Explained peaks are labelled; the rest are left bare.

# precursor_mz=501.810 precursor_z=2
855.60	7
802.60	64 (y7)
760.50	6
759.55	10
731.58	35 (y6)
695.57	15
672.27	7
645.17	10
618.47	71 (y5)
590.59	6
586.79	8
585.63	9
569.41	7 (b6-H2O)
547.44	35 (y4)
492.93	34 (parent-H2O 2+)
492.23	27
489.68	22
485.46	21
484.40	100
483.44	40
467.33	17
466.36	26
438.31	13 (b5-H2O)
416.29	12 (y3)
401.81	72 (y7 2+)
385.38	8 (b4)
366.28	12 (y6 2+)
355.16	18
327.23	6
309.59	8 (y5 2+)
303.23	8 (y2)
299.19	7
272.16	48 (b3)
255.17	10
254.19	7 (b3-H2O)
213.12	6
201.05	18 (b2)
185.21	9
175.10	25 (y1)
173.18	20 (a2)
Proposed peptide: SIALAMIKR, probability 0.99
Molecular formula: C44H83N13O11S | Theoretical neutral mass: 1001.6056 Da | Matched intensity: 56% | Backbone bonds with an ion: 7 of 8 | Protein's organism: Staphylococcus aureus | Observed mass: 1001.605 Da | Residues the ladder does not order: S1-I2

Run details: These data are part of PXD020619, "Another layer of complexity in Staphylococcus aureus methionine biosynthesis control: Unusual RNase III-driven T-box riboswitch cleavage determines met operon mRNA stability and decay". Sample species: Staphylococcus aureus subsp. aureus str. Newman. Sample details: strain: Newman; material: cells; medium: chemically defined medium without methionine; treatment: methionine addition after methionine deprivation; dose: 10 mM methionine. Protease: trypsin. Low-resolution MS/MS; allow 0.5 m/z on fragment masses.